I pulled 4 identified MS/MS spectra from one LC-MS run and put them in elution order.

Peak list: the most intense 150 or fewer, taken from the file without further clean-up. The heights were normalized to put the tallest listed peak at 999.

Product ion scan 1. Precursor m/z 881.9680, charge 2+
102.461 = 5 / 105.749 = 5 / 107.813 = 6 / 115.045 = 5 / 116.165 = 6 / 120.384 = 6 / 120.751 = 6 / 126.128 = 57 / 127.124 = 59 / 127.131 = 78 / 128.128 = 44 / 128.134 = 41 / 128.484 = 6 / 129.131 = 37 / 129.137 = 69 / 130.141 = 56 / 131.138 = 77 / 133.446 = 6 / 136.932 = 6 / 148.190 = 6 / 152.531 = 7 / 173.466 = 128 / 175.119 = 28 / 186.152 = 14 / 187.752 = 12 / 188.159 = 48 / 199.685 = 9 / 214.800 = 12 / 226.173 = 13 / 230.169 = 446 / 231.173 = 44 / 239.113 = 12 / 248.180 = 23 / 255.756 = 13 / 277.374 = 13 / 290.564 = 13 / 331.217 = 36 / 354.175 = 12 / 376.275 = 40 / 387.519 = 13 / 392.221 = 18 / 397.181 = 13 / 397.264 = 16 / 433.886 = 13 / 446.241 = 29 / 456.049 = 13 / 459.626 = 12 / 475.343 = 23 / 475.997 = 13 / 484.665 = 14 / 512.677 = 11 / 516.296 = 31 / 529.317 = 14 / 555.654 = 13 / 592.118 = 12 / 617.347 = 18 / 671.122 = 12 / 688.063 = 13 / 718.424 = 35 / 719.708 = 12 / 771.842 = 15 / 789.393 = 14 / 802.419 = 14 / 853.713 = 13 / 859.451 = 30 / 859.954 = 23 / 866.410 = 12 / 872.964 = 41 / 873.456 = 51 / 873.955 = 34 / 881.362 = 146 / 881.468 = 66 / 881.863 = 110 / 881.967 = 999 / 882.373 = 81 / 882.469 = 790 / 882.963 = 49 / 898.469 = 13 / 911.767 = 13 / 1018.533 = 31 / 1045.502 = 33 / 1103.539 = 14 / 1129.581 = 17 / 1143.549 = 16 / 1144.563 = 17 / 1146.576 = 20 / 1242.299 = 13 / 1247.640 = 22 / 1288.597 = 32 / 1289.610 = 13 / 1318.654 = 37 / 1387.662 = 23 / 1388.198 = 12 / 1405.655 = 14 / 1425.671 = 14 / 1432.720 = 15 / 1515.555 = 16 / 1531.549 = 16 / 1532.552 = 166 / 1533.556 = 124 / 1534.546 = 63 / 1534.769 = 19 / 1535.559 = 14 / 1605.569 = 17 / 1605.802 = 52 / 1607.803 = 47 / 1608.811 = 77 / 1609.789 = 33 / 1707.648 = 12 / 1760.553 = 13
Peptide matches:
1) [TMT6plex]-TGQTQGGGEGGEVK[TMT6plex] (99%)
Modifications: a TMT 6/10/11-plex tag on the N-terminus and a TMT 6/10/11-plex tag on K14
Calculated monoisotopic mass: 1761.9263 Da
Matched intensity: 63%
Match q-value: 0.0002
Fragment matches:
- 126.128: reporter
- 127.124: reporter
- 127.131: reporter
- 128.128: reporter
- 128.134: reporter
- 129.131: reporter
- 129.137: reporter
- 130.141: reporter
- 131.138: reporter
- 230.169: tag ion
- 231.173: tag ion M+1
- 331.217: b(1)+
- 376.275: y(1)+
- 475.343: y(2)+
- 516.296: b(3)+
- 617.347: b(4)+
- 718.424: y(5)+
- 802.419: b(6)+
- 859.451: b(7)+
- 872.964: precursor-H2O++
- 873.456: precursor-NH3++
- 873.955: precursor-NH3++ M+1
- 881.967: precursor++
- 882.469: precursor++ M+1
- 882.963: precursor++ M+2
- 1018.533: y(9)+
- 1045.502: b(9)+
- 1247.640: y(11)+
- 1288.597: b(12)+
- 1289.610: b(12)+ M+1
- 1387.662: b(13)+
- 1432.720: y(13)+

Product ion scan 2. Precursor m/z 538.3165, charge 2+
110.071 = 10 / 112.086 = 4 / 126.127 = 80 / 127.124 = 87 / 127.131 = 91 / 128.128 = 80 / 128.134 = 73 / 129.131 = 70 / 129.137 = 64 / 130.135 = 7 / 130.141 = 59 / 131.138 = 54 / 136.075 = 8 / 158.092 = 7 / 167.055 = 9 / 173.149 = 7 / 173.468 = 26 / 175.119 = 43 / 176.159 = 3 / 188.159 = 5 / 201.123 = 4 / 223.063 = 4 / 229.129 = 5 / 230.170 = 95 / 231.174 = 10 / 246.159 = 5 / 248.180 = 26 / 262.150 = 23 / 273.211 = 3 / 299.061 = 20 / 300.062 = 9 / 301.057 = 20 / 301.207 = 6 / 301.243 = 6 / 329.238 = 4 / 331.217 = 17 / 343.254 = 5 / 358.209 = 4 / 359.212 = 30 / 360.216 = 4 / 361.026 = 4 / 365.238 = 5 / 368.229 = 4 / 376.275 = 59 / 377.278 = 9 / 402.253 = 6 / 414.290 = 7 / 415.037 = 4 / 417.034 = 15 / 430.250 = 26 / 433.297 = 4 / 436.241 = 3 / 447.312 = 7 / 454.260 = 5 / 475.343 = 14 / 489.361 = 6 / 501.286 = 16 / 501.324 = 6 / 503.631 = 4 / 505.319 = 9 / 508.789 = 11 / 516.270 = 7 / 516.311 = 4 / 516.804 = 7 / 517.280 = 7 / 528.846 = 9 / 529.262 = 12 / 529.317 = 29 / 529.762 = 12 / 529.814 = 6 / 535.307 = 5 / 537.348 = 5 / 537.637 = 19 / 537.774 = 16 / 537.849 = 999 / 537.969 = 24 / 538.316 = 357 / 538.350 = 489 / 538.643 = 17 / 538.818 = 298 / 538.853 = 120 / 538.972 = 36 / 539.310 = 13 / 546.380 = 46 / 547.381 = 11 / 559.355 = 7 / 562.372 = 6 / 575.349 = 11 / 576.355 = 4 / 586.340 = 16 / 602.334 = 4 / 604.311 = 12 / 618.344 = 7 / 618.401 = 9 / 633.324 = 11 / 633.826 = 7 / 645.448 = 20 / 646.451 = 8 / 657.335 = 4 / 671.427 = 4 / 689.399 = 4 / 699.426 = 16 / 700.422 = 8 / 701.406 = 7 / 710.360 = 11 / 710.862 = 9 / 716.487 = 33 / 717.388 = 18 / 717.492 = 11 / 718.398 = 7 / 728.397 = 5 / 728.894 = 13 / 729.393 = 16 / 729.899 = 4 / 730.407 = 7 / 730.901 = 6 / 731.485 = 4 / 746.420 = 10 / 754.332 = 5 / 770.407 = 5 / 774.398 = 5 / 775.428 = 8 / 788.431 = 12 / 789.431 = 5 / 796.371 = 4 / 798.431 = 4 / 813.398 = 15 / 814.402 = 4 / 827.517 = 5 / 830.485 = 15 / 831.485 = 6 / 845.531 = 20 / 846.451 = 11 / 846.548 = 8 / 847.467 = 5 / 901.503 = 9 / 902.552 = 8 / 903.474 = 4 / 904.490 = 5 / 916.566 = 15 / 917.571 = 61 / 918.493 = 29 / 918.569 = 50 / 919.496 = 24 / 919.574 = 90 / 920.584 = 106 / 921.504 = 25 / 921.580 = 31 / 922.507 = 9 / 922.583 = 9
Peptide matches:
1) [TMT6plex]-ASESLLAR (90%)
Modifications: a TMT 6/10/11-plex tag on the N-terminus
Calculated monoisotopic mass: 1074.6236 Da
Matched intensity: 34%
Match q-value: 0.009
Fragment matches:
- 112.086: imm R-NH3
- 126.127: reporter
- 127.124: reporter
- 127.131: reporter
- 128.128: reporter
- 128.134: reporter
- 129.131: reporter
- 129.137: reporter
- 130.135: reporter
- 130.141: reporter
- 131.138: reporter
- 158.092: y(1)-NH3+
- 175.119: y(1)+
- 229.129: y(2)-NH3+
- 230.170: tag ion
- 231.174: tag ion M+1
- 246.159: y(2)+
- 273.211: a(1)+
- 301.207: b(1)+
- 517.280: b(3)+
- 529.317: precursor-H2O++
- 529.814: precursor-H2O++ M+1
- 538.316: precursor++
- 538.818: precursor++ M+1
- 559.355: y(5)+
- 604.311: b(4)+
- 689.399: a(5)+
- 717.388: b(5)+
- 718.398: b(5)+ M+1
- 775.428: y(7)+
- 830.485: b(6)+
- 831.485: b(6)+ M+1

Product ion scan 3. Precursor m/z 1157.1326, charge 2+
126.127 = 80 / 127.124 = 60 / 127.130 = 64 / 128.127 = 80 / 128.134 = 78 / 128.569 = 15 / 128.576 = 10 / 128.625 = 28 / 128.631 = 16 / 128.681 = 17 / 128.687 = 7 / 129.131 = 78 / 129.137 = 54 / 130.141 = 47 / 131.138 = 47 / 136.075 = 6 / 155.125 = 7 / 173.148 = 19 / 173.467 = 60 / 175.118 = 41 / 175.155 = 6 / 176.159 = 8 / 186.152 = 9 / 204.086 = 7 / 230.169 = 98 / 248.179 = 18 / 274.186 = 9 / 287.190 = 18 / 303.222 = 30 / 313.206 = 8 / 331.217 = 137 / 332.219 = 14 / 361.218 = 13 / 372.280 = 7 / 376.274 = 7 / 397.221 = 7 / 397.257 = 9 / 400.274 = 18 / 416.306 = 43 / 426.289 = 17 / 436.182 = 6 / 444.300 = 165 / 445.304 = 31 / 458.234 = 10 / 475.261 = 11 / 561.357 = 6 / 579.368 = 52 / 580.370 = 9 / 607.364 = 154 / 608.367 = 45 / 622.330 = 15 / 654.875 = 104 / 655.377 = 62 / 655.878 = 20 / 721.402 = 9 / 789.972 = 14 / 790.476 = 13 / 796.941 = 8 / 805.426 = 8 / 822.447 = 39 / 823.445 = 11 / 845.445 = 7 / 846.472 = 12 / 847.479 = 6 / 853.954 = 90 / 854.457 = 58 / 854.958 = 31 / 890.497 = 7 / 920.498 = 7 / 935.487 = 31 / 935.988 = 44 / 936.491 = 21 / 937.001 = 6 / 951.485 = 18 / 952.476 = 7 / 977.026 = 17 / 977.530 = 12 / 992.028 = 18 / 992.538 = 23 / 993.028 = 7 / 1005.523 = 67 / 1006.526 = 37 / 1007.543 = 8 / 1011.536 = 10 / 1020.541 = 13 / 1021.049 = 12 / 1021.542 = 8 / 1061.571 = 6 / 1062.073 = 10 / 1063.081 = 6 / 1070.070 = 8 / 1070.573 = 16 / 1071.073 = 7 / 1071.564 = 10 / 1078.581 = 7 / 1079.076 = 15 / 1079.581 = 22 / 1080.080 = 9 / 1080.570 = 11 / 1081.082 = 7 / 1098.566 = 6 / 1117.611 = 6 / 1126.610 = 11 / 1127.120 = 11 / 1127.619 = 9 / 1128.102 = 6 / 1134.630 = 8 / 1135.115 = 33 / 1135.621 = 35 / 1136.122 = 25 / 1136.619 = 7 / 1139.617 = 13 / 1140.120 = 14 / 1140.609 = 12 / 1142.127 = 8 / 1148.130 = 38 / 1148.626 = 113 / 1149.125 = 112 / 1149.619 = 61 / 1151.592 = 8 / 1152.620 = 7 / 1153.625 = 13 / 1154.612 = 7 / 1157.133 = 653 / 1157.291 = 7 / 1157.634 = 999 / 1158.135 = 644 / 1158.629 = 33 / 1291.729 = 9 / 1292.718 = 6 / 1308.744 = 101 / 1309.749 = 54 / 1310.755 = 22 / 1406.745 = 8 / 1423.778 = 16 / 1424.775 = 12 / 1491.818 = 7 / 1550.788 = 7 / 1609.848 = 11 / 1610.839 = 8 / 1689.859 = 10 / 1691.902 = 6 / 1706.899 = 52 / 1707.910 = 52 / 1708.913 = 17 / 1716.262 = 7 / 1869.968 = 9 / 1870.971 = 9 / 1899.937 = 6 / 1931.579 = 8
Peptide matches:
1) [TMT6plex]-TIYPWDK[TMT6plex]ETVFNSVR (99%)
Modifications: a TMT 6/10/11-plex tag on the N-terminus and a TMT 6/10/11-plex tag on K7
Calculated monoisotopic mass: 2312.2571 Da
Matched intensity: 87%
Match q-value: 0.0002
Fragment matches:
- 126.127: reporter
- 127.124: reporter
- 127.130: reporter
- 128.127: reporter
- 128.134: reporter
- 129.131: reporter
- 129.137: reporter
- 130.141: reporter
- 131.138: reporter
- 136.075: imm Y
- 175.118: y(1)+
- 230.169: tag ion
- 274.186: y(2)+
- 303.222: a(1)+
- 331.217: b(1)+
- 332.219: b(1)+ M+1
- 361.218: y(3)+
- 416.306: a(2)+
- 426.289: b(2)-H2O+
- 444.300: b(2)+
- 445.304: b(2)+ M+1
- 458.234: y(4)-NH3+
- 475.261: y(4)+
- 579.368: a(3)+
- 580.370: a(3)+ M+1
- 607.364: b(3)+
- 608.367: b(3)+ M+1
- 622.330: y(5)+
- 654.875: y(9)++
- 655.377: y(9)++ M+1
- 655.878: y(9)++ M+2
- 721.402: y(6)+
- 796.941: b(9)++
- 805.426: y(11)++
- 822.447: y(7)+
- 823.445: y(7)+ M+1
- 845.445: y(12)-NH3++
- 846.472: b(10)++
- 853.954: y(12)++
- 854.457: y(12)++ M+1
- 854.958: y(12)++ M+2
- 890.497: b(5)+
- 935.487: y(13)++
- 935.988: y(13)++ M+1
- 936.491: y(13)++ M+2
- 951.485: y(8)+
- 977.026: b(12)++
- 977.530: a(6)+
- 992.028: y(14)++
- 992.538: y(14)++ M+1
- 1005.523: b(6)+
- 1006.526: b(6)+ M+1
- 1011.536: b(13)-H2O++
- 1020.541: b(13)++
- 1021.049: b(13)++ M+1
- 1061.571: b(14)-NH3++
- 1062.073: b(14)-NH3++ M+1
- 1070.070: b(14)++
- 1070.573: b(14)++ M+1
- 1071.073: b(14)++ M+2
- 1148.130: precursor-H2O++
- 1148.626: precursor-NH3++
- 1149.125: precursor-NH3++ M+1
- 1149.619: precursor-NH3++ M+2
- 1157.133: precursor++
- 1157.634: precursor++ M+1
- 1158.135: precursor++ M+2
- 1158.629: precursor++ M+3
- 1291.729: y(9)-NH3+
- 1308.744: y(9)+
- 1309.749: y(9)+ M+1
- 1310.755: y(9)+ M+2
- 1406.745: y(10)-NH3+
- 1423.778: y(10)+
- 1424.775: y(10)+ M+1
- 1491.818: b(8)+
- 1609.848: y(11)+
- 1610.839: y(11)+ M+1
- 1706.899: y(12)+
- 1707.910: y(12)+ M+1
- 1708.913: y(12)+ M+2
- 1869.968: y(13)+
- 1870.971: y(13)+ M+1

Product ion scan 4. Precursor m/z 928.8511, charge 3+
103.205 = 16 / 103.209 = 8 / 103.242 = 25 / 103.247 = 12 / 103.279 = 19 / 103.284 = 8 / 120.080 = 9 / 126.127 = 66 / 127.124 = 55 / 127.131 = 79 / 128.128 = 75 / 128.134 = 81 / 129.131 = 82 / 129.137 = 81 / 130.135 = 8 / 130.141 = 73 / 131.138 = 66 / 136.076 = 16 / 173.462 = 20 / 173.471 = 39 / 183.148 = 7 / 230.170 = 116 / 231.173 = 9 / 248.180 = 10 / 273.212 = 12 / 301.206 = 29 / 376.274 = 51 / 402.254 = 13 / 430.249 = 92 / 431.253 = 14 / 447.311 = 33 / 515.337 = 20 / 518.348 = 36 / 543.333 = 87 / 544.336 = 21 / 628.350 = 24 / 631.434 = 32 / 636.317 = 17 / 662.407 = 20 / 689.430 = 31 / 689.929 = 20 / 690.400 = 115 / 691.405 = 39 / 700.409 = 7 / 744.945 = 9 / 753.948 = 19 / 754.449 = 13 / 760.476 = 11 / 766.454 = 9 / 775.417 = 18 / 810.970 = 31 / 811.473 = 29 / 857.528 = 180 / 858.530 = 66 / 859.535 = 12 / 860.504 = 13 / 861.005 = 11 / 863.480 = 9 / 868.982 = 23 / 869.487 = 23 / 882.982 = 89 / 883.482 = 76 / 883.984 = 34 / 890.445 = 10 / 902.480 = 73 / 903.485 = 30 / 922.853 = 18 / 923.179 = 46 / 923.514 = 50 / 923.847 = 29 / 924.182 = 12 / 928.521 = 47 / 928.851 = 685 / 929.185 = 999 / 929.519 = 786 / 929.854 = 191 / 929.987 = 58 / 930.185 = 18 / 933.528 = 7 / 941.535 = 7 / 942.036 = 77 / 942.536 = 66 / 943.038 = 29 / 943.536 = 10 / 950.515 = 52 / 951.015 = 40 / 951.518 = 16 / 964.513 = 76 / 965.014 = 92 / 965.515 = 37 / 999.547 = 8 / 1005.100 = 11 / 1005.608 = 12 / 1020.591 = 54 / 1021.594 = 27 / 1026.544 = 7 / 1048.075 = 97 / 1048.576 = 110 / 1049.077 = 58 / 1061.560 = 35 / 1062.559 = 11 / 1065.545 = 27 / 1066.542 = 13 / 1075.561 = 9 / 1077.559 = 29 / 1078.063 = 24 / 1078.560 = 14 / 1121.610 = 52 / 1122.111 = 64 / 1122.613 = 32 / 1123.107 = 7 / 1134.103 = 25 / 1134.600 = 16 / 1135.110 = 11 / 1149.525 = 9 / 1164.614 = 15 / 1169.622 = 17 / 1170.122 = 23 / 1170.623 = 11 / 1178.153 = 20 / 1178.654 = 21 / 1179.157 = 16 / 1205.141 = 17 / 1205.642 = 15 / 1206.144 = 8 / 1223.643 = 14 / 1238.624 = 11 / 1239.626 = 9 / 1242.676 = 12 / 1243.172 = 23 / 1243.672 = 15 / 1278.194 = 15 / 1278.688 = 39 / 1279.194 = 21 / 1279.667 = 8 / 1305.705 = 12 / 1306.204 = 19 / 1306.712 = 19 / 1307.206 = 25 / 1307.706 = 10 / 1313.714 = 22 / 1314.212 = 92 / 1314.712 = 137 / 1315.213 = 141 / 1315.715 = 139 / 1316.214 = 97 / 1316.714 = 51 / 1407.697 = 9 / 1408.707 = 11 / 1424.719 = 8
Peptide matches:
1) [TMT6plex]-AEIFPDYVNEK[TMT6plex]YPELAAK[TMT6plex] (99%)
Modifications: a TMT 6/10/11-plex tag on the N-terminus, a TMT 6/10/11-plex tag on K11 and a TMT 6/10/11-plex tag on K18
Calculated monoisotopic mass: 2783.5354 Da
Matched intensity: 80%
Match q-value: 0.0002
Fragment matches:
- 120.080: imm F
- 126.127: reporter
- 127.124: reporter
- 127.131: reporter
- 128.128: reporter
- 128.134: reporter
- 129.131: reporter
- 129.137: reporter
- 130.135: reporter
- 130.141: reporter
- 131.138: reporter
- 136.076: imm Y
- 230.170: tag ion
- 231.173: tag ion M+1
- 273.212: a(1)+
- 301.206: b(1)+
- 376.274: y(1)+
- 402.254: a(2)+
- 430.249: b(2)+
- 431.253: b(2)+ M+1
- 447.311: y(2)+
- 515.337: a(3)+
- 518.348: y(3)+
- 543.333: b(3)+
- 544.336: b(3)+ M+1
- 631.434: y(4)+
- 662.407: a(4)+
- 689.430: y(8)++
- 689.929: y(8)++ M+1
- 690.400: b(4)+
- 691.405: b(4)+ M+1
- 744.945: y(9)-H2O++
- 753.948: y(9)++
- 754.449: y(9)++ M+1
- 760.476: y(5)+
- 810.970: y(10)++
- 811.473: y(10)++ M+1
- 857.528: y(6)+
- 858.530: y(6)+ M+1
- 859.535: y(6)+ M+2
- 860.504: y(11)++
- 861.005: y(11)++ M+1
- 882.982: b(11)++
- 883.482: b(11)++ M+1
- 883.984: b(11)++ M+2
- 902.480: b(6)+
- 903.485: b(6)+ M+1
- 922.853: precursor-H2O+++
- 923.179: precursor-NH3+++
- 923.514: precursor-NH3+++ M+1
- 923.847: precursor-NH3+++ M+2
- 924.182: precursor-NH3+++ M+3
- 928.851: precursor+++
- 929.185: precursor+++ M+1
- 929.519: precursor+++ M+2
- 929.854: precursor+++ M+3
- 933.528: y(12)-NH3++
- 942.036: y(12)++
- 942.536: y(12)++ M+1
- 943.038: y(12)++ M+2
- 943.536: y(12)++ M+3
- 964.513: b(12)++
- 965.014: b(12)++ M+1
- 965.515: b(12)++ M+2
- 999.547: y(13)++
- 1020.591: y(7)+
- 1021.594: y(7)+ M+1
- 1048.075: y(14)++
- 1048.576: y(14)++ M+1
- 1049.077: y(14)++ M+2
- 1065.545: b(7)+
- 1066.542: b(7)+ M+1
- 1077.559: b(14)++
- 1078.063: b(14)++ M+1
- 1078.560: b(14)++ M+2
- 1121.610: y(15)++
- 1122.111: y(15)++ M+1
- 1122.613: y(15)++ M+2
- 1123.107: y(15)++ M+3
- 1134.103: b(15)++
- 1134.600: b(15)++ M+1
- 1135.110: b(15)++ M+2
- 1164.614: b(8)+
- 1169.622: b(16)++
- 1170.122: b(16)++ M+1
- 1170.623: b(16)++ M+2
- 1178.153: y(16)++
- 1178.654: y(16)++ M+1
- 1179.157: y(16)++ M+2
- 1205.141: b(17)++
- 1205.642: b(17)++ M+1
- 1206.144: b(17)++ M+2
- 1242.676: y(17)++
- 1243.172: y(17)++ M+1
- 1243.672: y(17)++ M+2
- 1407.697: b(10)+
- 1408.707: b(10)+ M+1

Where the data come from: Species: Thermochaetoides thermophila. Experimental condition: strain: CGMCC 3.17990; material: mycelium; medium: CCM medium; time: 3 days growth; temperature: 30, 50 and 55 °C mixed in one TMT set; fraction: 3. Proteins were subjected to digestion with trypsin. For these measurements the instrument was Q Exactive Plus and fragmentation was done by HCD.